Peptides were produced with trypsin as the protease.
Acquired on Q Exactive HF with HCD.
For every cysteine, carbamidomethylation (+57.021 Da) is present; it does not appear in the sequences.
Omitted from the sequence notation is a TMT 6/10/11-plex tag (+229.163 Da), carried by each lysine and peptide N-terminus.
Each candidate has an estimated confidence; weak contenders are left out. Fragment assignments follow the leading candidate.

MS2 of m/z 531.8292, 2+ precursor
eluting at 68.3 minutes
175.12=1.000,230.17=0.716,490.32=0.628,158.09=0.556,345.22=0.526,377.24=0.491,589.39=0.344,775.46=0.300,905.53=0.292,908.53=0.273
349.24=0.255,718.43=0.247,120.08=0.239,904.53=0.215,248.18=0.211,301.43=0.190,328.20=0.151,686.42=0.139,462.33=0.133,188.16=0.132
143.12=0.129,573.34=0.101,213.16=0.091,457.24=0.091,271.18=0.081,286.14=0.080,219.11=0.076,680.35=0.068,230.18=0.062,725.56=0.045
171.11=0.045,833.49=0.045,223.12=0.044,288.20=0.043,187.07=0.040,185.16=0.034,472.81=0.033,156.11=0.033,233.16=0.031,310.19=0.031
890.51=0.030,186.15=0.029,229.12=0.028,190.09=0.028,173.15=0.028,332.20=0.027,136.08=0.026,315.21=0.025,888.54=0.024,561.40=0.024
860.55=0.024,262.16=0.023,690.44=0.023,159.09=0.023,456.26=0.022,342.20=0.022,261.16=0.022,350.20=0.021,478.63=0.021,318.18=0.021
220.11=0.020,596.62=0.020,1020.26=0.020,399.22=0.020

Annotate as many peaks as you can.
175.12 y1+, 288.20 y2+, 345.22 y3+, 573.34 y5+, 686.42 y6+, 377.24 b1+, 490.32 b2+, 589.39 b3+, 718.43 b4+, 775.46 b5+, 888.54 b6+, 158.09 y1-NH3+, 271.18 y2-NH3+, 328.20 y3-NH3+, 456.26 y4-H2O+, 457.24 y4-NH3+, 349.24 a1+, 462.33 a2+, 561.40 a3+, 690.44 a4+, 860.55 a6+, 143.12 int. GL-CO, 171.11 int. GL, 185.16 int. IV-CO, 187.07 int. EG, 213.16 int. IV, 229.12 int. VE, 286.14 int. VEG, 342.20 int. IVE, 399.22 int. IVEG, 120.08 imm(F), 230.17 intact tag

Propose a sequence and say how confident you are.
FIVEGLR, 98%

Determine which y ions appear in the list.
y1, y2, y3, y5 and y6.

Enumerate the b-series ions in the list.
b1, b2, b3, b4, b5 and b6.